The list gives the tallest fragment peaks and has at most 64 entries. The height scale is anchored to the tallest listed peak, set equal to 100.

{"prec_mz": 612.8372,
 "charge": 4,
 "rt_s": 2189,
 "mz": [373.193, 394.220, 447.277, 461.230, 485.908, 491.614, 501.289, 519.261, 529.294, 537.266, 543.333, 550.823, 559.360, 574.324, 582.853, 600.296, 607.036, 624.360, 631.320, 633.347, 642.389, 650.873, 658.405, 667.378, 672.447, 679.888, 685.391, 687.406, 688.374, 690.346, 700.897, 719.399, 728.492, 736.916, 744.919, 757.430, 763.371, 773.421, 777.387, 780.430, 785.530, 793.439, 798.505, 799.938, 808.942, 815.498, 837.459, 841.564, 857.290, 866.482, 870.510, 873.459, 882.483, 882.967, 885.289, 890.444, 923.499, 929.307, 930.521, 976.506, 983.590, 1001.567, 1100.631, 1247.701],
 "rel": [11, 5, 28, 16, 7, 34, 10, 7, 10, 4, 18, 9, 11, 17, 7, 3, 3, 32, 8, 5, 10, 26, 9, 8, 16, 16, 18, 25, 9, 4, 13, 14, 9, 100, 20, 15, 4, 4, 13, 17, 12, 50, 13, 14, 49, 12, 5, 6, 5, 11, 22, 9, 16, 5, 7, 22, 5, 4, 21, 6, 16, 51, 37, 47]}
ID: IKSLDQFGSPQFVADKLINAEK (99%)
Theoretical neutral mass: 2447.3060 Da
Explained peaks: y4 461.230; y13^3+ 491.614; y9^2+ 501.289; y10^2+ 550.823; y5 574.324; y11^2+ 624.360; b6-18 667.378; b6 685.391; y6 687.406; y12^2+ 688.374; y13^2+ 736.916; y14^2+ 780.430; y15-18^2+ 799.938; y15^2+ 808.942; y7 815.498; y16-18^2+ 873.459; y16^2+ 882.483; y8 930.521; b9 976.506; y9 1001.567; y10 1100.631; y11 1247.701
Probably co-isolated: RLPVVDADGKLIGILTR [z=3] - y5 559.360; y6 672.447; y7 785.530; b8 866.482; b9 923.499

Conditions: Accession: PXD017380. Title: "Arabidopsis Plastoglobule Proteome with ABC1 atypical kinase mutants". Sample origin: Arabidopsis thaliana. Sample conditions: strain: Col-0; time: 2.5 weeks growth; medium: soil, 16 hour photoperiod. The protein sample was treated with trypsin for digestion. Instrument for these spectra: Q Exactive.